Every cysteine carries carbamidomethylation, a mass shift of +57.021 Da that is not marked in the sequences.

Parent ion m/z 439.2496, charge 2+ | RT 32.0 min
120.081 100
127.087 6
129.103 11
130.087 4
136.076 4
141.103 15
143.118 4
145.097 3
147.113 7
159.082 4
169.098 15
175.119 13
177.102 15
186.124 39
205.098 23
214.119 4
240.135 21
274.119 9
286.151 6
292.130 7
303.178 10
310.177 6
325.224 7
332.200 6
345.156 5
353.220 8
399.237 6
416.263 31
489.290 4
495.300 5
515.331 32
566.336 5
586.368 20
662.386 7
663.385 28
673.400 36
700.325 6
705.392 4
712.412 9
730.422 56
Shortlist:
1) FGSAVLQR (0.99)
Molecular formula: C39H64N12O11
Monoisotopic mass: 876.4818 Da
Mass error: +3.3 ppm
From protein: histidine kinase (BruAb1_1642, Q57BM2)
Organism: Brucella abortus
Neutral mass: 876.485 Da
Stretches of unproven order: none
Ion assignments:
immonium F	120.081
y1	175.119
a2	177.102
b2	205.098
b3-H2O	274.119
y2-NH3	286.151
b3	292.130
y2	303.178
b4-H2O	345.156
y3-NH3	399.237
y3	416.263
y4	515.331
y5	586.368
y6	673.400
y7-H2O	712.412
y7	730.422

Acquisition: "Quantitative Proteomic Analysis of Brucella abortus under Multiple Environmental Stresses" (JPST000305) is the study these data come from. The material is from Brucella abortus. Brucella abortus was exposed for 3 h to seven single stresses (serum, nutrient starvation, acid/heat/salt/osmotic, peroxide/nitric oxide, oxygen deficiency, iron limitation, polymyxin B) and a combined multi-stress, then compared with a control grown in tryptic soy broth. Label-free proteomics quantified the proteome changes, with two biological and two technical replicates per condition. Recorded for this sample: strain: 104-M; material: cells. Proteolysis: trypsin. Spectra were acquired on Q Exactive.